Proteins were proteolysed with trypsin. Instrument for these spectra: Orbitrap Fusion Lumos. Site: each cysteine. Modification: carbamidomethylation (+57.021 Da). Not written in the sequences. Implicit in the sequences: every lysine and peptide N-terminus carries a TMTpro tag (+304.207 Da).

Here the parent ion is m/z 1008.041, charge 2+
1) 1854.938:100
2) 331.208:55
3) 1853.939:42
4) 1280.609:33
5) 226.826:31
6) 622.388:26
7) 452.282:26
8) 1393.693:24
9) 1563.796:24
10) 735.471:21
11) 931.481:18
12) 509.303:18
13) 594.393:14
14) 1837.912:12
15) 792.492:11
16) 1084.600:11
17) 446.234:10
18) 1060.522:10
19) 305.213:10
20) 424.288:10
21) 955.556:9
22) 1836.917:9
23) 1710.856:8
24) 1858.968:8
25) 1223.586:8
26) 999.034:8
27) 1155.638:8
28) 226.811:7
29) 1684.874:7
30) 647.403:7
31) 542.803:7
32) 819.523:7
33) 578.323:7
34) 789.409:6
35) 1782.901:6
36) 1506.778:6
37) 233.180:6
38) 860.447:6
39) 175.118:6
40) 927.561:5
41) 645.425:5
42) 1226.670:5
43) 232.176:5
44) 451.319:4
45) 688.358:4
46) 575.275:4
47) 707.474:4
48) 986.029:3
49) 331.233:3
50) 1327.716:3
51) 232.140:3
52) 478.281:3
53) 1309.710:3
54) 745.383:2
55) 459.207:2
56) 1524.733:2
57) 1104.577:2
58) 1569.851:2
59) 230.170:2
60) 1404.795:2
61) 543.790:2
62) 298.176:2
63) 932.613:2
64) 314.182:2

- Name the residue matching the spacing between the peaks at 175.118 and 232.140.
  That is a gap of 57.022, so it matches glycine (G) (residue mass 57.021).

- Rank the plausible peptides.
  FGLLGYEAATLEDVGR, probability 99%

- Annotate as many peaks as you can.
  y1 = 175.12, y2 = 232.14, cleaved tag = 305.21, y3-NH3 = 314.18, y3 = 331.21, a1 = 424.29, y4 = 446.23, b1 = 452.28, int(TLED) = 459.21, b2 = 509.30, y5 = 575.28, a3 = 594.39, b3 = 622.39, y6 = 688.36, a4 = 707.47, b4 = 735.47, y14-NH3^2 = 745.38, y7 = 789.41, b5 = 792.49, y8 = 860.45, a6 = 927.56, y9 = 931.48, b6 = 955.56, precursor-H2O^2 = 999.03, y10 = 1060.52, b7 = 1084.60, b8 = 1155.64, y11 = 1223.59, b9 = 1226.67, y12 = 1280.61, b10-H2O = 1309.71, b10 = 1327.72, y13 = 1393.69, y14 = 1506.78, y15 = 1563.80, b12 = 1569.85, b13 = 1684.87

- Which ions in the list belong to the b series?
  b1, b2, b3, b4, b5, b6, b7, b8, b9, b10, b12 and b13.

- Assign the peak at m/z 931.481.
  The annotation at m/z 931.481 is y9, which stands for the last 9 residues (AATLEDVGR), charge 1+.

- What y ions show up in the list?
  y1, y2, y3, y4, y5, y6, y7, y8, y9, y10, y11, y12, y13, y14 and y15.